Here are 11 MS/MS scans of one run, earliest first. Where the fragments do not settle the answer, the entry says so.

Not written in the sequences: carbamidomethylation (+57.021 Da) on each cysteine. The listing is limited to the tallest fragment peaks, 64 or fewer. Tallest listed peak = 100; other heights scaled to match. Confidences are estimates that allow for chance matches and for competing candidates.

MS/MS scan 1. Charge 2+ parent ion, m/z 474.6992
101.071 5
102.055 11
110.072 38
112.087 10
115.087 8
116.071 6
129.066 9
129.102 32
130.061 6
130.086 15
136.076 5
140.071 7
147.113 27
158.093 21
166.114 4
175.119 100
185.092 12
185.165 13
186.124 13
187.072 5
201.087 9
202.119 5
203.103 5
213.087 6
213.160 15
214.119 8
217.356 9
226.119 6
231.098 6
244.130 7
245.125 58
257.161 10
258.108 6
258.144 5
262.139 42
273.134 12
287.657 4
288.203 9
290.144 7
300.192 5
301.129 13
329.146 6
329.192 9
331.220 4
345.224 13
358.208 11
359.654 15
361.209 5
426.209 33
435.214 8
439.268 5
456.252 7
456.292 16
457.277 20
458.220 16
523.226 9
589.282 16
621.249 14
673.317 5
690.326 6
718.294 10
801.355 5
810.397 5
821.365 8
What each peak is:
| m/z | ion |
|---|---|
| 175.119 | y1 |
| 290.144 | y2 |
| 621.249 | y5 |
| 718.294 | y6 |
| 359.654 | y6++ |
| 231.098 | b2 |
| 158.093 | y1-NH3 |
| 213.087 | b2-H2O |
| 102.055 | a1 |
| 203.103 | a2 |
| 112.087 | immonium R-NH3 |
Possible peptides:
1) ETPSEDDR, probability 95%
Modified residues: none | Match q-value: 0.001 | Protein match: Brefeldin A-inhibited guanine nucleotide-exchange protein 3 (ARFGEF3, Q5TH69)

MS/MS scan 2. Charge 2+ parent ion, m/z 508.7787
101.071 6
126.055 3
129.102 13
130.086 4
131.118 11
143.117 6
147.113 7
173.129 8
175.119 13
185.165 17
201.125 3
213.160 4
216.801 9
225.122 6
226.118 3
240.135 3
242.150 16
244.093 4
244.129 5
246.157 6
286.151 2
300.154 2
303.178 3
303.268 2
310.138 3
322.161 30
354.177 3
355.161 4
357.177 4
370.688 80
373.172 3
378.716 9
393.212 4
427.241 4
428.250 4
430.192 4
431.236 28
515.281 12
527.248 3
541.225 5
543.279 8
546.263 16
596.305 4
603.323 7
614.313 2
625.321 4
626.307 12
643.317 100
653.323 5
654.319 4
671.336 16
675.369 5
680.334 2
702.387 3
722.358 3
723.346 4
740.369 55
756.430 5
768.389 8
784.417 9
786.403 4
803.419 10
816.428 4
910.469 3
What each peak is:
| m/z | ion |
|---|---|
| 175.119 | y1 |
| 603.323 | y5 |
| 702.387 | y6 |
| 816.428 | y7 |
| 201.125 | b2 |
| 596.305 | b6-NH3 |
| 173.129 | a2 |
| 101.071 | immonium Q |
Possible peptides:
1) SLNVAQQTR, probability 85%
Modified residues: none | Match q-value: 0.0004 | Protein match: Myotubularin-related protein 9 (MTMR9, Q96QG7)

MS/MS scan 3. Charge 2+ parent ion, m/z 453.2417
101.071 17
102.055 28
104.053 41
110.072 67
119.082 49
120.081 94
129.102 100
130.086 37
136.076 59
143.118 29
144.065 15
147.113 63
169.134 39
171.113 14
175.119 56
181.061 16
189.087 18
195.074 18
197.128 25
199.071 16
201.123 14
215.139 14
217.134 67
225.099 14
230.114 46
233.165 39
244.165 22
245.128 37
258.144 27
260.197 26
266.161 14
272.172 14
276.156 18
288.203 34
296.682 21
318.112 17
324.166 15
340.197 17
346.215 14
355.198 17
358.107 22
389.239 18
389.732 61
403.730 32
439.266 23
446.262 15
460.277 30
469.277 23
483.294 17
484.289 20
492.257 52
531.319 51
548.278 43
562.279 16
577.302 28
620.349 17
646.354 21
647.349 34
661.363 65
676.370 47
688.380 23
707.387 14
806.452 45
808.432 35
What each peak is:
| m/z | ion |
|---|---|
| 147.113 | y1 |
| 260.197 | y2 |
| 389.239 | y3 |
| 446.262 | y4 |
| 577.302 | y5 |
| 676.370 | y6 |
| 230.114 | b2 |
| 129.102 | y1-H2O |
| 130.086 | y1-NH3 |
| 101.071 | immonium Q |
| 102.055 | immonium E |
| 104.053 | immonium M |
Possible peptides:
1) TQVMGEIK, probability 99%
Modified residues: none | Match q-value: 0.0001 | Protein match: Protein piccolo (PCLO, Q9Y6V0)

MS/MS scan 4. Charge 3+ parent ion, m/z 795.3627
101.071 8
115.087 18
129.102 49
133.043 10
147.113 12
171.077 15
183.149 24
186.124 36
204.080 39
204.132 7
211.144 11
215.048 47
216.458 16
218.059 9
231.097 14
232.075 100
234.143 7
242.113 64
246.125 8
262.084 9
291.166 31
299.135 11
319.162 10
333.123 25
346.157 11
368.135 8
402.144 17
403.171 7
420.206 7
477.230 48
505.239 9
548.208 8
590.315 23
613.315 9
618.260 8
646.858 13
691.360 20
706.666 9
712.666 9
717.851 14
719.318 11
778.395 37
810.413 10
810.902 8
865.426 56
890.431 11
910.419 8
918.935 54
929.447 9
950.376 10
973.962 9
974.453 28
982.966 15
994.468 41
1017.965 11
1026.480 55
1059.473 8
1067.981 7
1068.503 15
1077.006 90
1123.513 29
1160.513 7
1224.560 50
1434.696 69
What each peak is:
| m/z | ion |
|---|---|
| 147.113 | y1 |
| 234.143 | y2 |
| 291.166 | y3 |
| 420.206 | y4 |
| 477.230 | y5 |
| 590.315 | y6 |
| 691.360 | y7 |
| 778.395 | y8 |
| 865.426 | y9 |
| 994.468 | y10 |
| 1123.513 | y11 |
| 1224.560 | y12 |
| 1434.696 | y14 |
| 717.851 | y14++ |
| 810.413 | y16++ |
| 890.431 | y17++ |
| 918.935 | y18++ |
| 982.966 | y19++ |
| 1026.480 | y20++ |
| 1077.006 | y21++ |
| 232.075 | b2 |
| 333.123 | b3 |
| 548.208 | b5 |
| 950.376 | b9 |
| 1160.513 | b11 |
| 129.102 | y1-H2O |
| 910.419 | y18-NH3++ |
| 973.962 | y19-H2O++ |
| 974.453 | y19-NH3++ |
| 1017.965 | y20-NH3++ |
| 402.144 | b4-H2O |
| 204.080 | a2 |
| 183.149 | PI-CO internal |
| 186.124 | GK internal |
| 211.144 | PI internal |
| 218.059 | GC internal |
| 231.097 | TE internal |
| 262.084 | CT internal |
| 346.157 | CGK internal |
| 101.071 | immonium Q |
| 133.043 | immonium C(cam) |
Possible peptides:
1) ACTSQGCGKPITEESSTLGEGSK, probability 99%
Modified residues: only the fixed ones | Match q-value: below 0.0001 | Protein match: Neural cell adhesion molecule L1-like protein (CHL1, O00533)

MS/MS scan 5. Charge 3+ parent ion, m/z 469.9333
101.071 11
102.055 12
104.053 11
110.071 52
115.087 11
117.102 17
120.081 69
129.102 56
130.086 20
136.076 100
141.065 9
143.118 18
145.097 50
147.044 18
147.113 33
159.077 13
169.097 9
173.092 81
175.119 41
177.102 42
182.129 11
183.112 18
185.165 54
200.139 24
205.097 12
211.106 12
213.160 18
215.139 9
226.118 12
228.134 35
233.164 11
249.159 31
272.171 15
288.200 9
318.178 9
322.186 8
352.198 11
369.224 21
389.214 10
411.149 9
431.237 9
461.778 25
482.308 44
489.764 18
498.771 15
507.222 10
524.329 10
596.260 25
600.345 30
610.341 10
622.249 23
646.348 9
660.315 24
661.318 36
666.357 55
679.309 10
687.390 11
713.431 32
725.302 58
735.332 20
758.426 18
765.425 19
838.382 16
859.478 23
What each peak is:
| m/z | ion |
|---|---|
| 175.119 | y1 |
| 288.200 | y2 |
| 524.329 | y4 |
| 687.390 | y5 |
| 758.426 | y6 |
| 859.478 | y7 |
| 498.771 | y8++ |
| 228.134 | b2 |
| 489.764 | y8-H2O++ |
| 646.348 | y11-NH3++ |
| 211.106 | b2-NH3 |
| 352.198 | b7-H2O++ |
| 200.139 | a2 |
| 322.186 | ALH internal |
| 101.071 | immonium Q |
| 110.071 | immonium H |
| 136.076 | immonium Y |
Possible peptides:
1) VQALHTAYHVLR, probability 99%
Modified residues: none | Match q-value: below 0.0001 | Protein match: DENN domain-containing protein 4B (DENND4B, O75064)
Apparently also in the isolation window: GFLDACEK (2+), giving y1 147.113, b2 205.097, b3 318.178, y4 507.222, y5 622.249, y6 735.332

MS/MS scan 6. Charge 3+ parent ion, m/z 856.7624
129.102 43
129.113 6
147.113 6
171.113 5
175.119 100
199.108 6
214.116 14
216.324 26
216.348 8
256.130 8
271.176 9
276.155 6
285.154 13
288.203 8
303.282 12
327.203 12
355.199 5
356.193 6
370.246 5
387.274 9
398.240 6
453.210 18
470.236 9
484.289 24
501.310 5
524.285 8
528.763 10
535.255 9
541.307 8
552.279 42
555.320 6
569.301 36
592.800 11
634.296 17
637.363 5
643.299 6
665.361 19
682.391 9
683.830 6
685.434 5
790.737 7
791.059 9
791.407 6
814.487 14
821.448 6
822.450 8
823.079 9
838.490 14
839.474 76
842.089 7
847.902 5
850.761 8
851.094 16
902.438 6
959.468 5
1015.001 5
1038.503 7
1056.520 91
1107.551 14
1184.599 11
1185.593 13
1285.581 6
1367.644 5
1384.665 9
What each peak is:
| m/z | ion |
|---|---|
| 147.113 | y1 |
| 276.155 | y2 |
| 902.438 | y8 |
| 959.468 | y9 |
| 1056.520 | y10 |
| 528.763 | y10++ |
| 1184.599 | y11 |
| 1015.001 | y19++ |
| 1107.551 | y21++ |
| 1185.593 | y23++ |
| 823.079 | y24+++ |
| 199.108 | b2 |
| 256.130 | b3 |
| 355.199 | b4 |
| 1285.581 | b13 |
| 643.299 | b13++ |
| 1384.665 | b14 |
| 129.102 | y1-H2O |
| 1038.503 | y10-H2O |
| 634.296 | b13-H2O++ |
| 1367.644 | b14-NH3 |
| 683.830 | b14-H2O++ |
| 171.113 | a2 |
| 327.203 | a4 |
| 850.761 | prec-H2O+++ |
| 851.094 | prec-NH3+++ |
Possible peptides:
1) TPGVGKEDAAEETVKPGPEEGTLEK, probability 90%
Modified residues: none | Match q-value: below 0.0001 | Protein match: Microtubule-associated protein 1A (MAP1A, P78559)

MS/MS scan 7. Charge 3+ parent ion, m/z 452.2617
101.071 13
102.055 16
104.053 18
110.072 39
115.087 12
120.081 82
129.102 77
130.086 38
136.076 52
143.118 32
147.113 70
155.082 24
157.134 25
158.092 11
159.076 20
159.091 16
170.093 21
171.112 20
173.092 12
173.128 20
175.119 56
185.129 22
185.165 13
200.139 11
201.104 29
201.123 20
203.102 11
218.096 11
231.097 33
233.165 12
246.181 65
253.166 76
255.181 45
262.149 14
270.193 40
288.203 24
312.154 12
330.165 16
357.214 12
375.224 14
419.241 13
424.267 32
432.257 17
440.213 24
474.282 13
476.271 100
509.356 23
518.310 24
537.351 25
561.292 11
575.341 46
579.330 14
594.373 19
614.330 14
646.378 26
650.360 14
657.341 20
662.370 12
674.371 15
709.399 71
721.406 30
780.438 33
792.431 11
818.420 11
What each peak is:
| m/z | ion |
|---|---|
| 147.113 | y1 |
| 246.181 | y2 |
| 375.224 | y3 |
| 476.271 | y4 |
| 575.341 | y5 |
| 646.378 | y6 |
| 818.420 | y8 |
| 270.193 | b2 |
| 424.267 | b4 |
| 537.351 | b5 |
| 594.373 | b6 |
| 709.399 | b7 |
| 780.438 | b8 |
| 129.102 | y1-H2O |
| 130.086 | y1-NH3 |
| 357.214 | y3-H2O |
| 253.166 | b2-NH3 |
| 175.119 | b3-H2O++ |
| 509.356 | a5 |
| 143.118 | GL-CO internal |
| 155.082 | PG internal |
| 171.112 | GL internal |
| 173.128 | VT-CO internal |
| 201.123 | VT internal |
| 203.102 | TE-CO internal |
| 231.097 | TE internal |
| 312.154 | VTE-H2O internal |
| 330.165 | VTE internal |
| 440.213 | PGLGD internal |
| 102.055 | immonium E |
Possible peptides:
1) LRPGLGDAVTEVK, probability 99%
Modified residues: none | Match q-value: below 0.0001 | Protein match: Gamma-aminobutyric acid receptor subunit alpha-3 (GABRA3, P34903)

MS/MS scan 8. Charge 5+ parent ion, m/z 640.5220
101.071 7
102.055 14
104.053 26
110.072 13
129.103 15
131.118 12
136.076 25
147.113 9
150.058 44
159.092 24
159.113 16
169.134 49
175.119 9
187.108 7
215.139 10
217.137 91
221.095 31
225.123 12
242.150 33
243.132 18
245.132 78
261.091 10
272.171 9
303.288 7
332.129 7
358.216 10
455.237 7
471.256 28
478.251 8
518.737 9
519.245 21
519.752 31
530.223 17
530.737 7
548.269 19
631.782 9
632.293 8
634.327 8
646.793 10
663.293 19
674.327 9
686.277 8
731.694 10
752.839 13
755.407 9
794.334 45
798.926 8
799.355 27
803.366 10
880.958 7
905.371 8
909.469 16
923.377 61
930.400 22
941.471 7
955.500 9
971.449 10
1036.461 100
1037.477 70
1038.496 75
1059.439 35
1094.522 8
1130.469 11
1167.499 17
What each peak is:
| m/z | ion |
|---|---|
| 175.119 | y1 |
| 941.471 | y17++ |
| 731.694 | y20+++ |
| 634.327 | b5 |
| 101.071 | immonium Q |
| 110.072 | immonium H |
| 136.076 | immonium Y |
Possible peptides:
1) YKDNIIATSPVDSNHQQATLLSHTSSSQR, probability 60%
Apparently also in the isolation window: LMIEMDGTENK (2+), giving y1 147.113, b2 245.132, b3 358.216, y5 548.269, y6 663.293, y7 794.334, y8 923.377, y9 1036.461, y10 1167.499

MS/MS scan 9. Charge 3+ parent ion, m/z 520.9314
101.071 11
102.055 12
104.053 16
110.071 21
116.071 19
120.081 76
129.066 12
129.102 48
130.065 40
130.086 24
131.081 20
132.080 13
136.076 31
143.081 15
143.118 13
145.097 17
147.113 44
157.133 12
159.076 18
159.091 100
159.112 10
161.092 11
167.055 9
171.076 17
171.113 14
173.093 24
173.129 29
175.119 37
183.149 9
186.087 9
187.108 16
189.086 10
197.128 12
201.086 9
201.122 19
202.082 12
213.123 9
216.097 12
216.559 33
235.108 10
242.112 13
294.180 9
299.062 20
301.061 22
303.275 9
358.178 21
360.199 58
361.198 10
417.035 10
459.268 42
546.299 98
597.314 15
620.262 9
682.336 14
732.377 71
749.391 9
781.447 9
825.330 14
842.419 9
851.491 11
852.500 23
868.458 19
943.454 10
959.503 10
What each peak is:
| m/z | ion |
|---|---|
| 175.119 | y1 |
| 360.199 | y3 |
| 459.268 | y4 |
| 546.299 | y5 |
| 732.377 | y6 |
| 959.503 | y9 |
| 159.076 | b2 |
| 358.178 | y6-NH3++ |
| 131.081 | a2 |
| 101.071 | immonium Q |
| 102.055 | immonium E |
| 159.091 | immonium W |
Possible peptides:
1) SANSELGGIWSVGQR, probability 99%
Modified residues: none | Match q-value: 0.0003 | Protein match: COP9 signalosome complex subunit 8 (COPS8, Q99627)

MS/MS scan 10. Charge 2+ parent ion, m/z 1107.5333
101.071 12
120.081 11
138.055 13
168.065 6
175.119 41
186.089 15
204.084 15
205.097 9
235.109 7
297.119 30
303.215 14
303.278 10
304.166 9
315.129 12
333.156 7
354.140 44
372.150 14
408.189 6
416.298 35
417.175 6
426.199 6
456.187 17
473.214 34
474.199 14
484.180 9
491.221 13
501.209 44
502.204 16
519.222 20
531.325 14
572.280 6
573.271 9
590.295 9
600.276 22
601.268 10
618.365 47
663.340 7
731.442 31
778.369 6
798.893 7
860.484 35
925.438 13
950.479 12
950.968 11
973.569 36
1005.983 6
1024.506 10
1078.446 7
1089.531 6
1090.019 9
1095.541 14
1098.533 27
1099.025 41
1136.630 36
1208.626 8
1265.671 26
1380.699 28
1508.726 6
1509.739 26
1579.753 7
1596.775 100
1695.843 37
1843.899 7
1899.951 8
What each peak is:
| m/z | ion |
|---|---|
| 175.119 | y1 |
| 303.215 | y2 |
| 416.298 | y3 |
| 531.325 | y4 |
| 618.365 | y5 |
| 731.442 | y6 |
| 860.484 | y7 |
| 973.569 | y8 |
| 1136.630 | y9 |
| 1265.671 | y10 |
| 1380.699 | y11 |
| 1509.739 | y12 |
| 1596.775 | y13 |
| 798.893 | y13++ |
| 1695.843 | y14 |
| 1899.951 | y16 |
| 950.479 | y16++ |
| 315.129 | b3 |
| 372.150 | b4 |
| 519.222 | b5 |
| 1078.446 | b10 |
| 1579.753 | y13-NH3 |
| 1005.983 | y17-NH3++ |
| 297.119 | b3-H2O |
| 354.140 | b4-H2O |
| 501.209 | b5-H2O |
| 600.276 | b6-H2O |
| 601.268 | b6-NH3 |
| 1098.533 | prec-H2O++ |
| 1099.025 | prec-NH3++ |
| 186.089 | GQ internal |
| 205.097 | GF internal |
| 304.166 | GFV internal |
| 333.156 | QGF internal |
| 101.071 | immonium Q |
| 120.081 | immonium F |
Possible peptides:
1) EGQGFVSEDEYLEISDIKR, probability 99%
Modified residues: none | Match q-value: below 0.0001 | Protein match: Opioid-binding protein/cell adhesion molecule (OPCML, Q14982)

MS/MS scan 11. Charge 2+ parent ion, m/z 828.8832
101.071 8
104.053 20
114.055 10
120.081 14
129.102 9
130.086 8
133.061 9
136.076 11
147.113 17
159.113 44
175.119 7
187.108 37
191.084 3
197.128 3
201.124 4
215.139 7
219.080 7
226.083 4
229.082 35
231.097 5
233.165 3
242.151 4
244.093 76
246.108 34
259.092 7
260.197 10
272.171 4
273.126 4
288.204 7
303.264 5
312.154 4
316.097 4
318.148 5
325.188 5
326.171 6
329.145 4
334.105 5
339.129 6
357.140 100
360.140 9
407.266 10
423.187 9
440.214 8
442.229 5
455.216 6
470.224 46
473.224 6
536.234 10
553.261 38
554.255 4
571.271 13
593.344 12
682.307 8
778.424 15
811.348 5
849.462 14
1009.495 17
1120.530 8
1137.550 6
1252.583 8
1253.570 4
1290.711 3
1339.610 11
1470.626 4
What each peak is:
| m/z | ion |
|---|---|
| 147.113 | y1 |
| 260.197 | y2 |
| 407.266 | y3 |
| 593.344 | y4 |
| 778.424 | y6 |
| 849.462 | y7 |
| 1009.495 | y8 |
| 1137.550 | y9 |
| 1252.583 | y10 |
| 1339.610 | y11 |
| 187.108 | b2 |
| 318.148 | b3 |
| 129.102 | y1-H2O |
| 130.086 | y1-NH3 |
| 1120.530 | y9-NH3 |
| 159.113 | a2 |
| 316.097 | MSD-H2O internal |
| 334.105 | MSD internal |
| 101.071 | immonium Q |
| 104.053 | immonium M |
| 120.081 | immonium F |
Possible peptides:
1) SVMSDQCAGQWFLK, probability 99%
Modified residues: only the fixed ones | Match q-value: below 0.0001 | Protein match: Non-lysosomal glucosylceramidase (GBA2, Q9HCG7)

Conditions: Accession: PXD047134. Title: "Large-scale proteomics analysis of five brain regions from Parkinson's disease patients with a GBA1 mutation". The sample is from Homo sapiens. Tissue lysed in 5% SDS, S-Trap digestion with trypsin, nanoUPLC C18 (T3 HSS) 150 min gradient, Q Exactive HFX, data-dependent acquisition Top20. Peptides were generated by digestion with trypsin. Fragmented by HCD.